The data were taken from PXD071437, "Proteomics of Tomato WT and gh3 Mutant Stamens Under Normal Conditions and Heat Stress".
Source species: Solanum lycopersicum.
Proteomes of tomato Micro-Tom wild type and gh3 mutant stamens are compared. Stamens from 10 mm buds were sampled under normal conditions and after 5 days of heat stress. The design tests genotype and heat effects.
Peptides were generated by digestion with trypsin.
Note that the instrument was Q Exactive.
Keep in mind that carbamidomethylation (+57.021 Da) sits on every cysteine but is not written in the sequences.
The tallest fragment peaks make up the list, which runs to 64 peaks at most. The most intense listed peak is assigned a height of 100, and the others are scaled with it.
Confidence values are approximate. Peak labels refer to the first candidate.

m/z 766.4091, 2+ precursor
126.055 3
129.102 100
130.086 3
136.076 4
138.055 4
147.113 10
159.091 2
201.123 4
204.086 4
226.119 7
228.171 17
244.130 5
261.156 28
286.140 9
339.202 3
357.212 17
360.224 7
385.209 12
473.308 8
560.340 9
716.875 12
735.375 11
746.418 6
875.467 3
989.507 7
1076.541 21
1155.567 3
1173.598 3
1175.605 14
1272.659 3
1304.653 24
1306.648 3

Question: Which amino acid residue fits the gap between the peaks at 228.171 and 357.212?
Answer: The peaks are 129.041 apart, matching glutamate (E) with residue mass 129.043.

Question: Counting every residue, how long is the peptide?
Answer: It has 13 residues.

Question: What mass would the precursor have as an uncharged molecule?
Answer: Neutral mass = 2 × (m/z − 1.00728) = 1530.804 Da.

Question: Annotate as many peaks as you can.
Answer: y1+ +K (147.113), y2+ +N (261.156), y3+ +V (360.224), y4+ +L (473.308), y5+ +S (560.340), y6+ +W (746.418), y7+ +E (875.467), y8+ +N (989.507), y9+ +S (1076.541), y10+ +V (1175.605), y11+ +E (1304.653), y12++ +K (716.875), b2+ +VK (228.171), b3+ +E (357.212), y1-H2O+ (129.102), y1-NH3+ (130.086), y2-NH3+ (244.130), b3-H2O+ (339.202), b10-NH3+ (1155.567), internal SL (201.123), Imm-W (159.091)

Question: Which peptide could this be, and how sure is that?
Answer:
1. VKEVSNEWSLVNK [99%]

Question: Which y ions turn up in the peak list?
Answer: y1, y2, y3, y4, y5, y6, y7, y8, y9, y10, y11 and y12.

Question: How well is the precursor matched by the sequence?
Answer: Calculated m/z: 766.4094; error: -0.4 ppm.

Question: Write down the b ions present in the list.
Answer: b2 and b3.

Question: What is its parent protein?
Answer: Heat shock cognate protein 80 (HSC80, P36181), residues 251 to 263.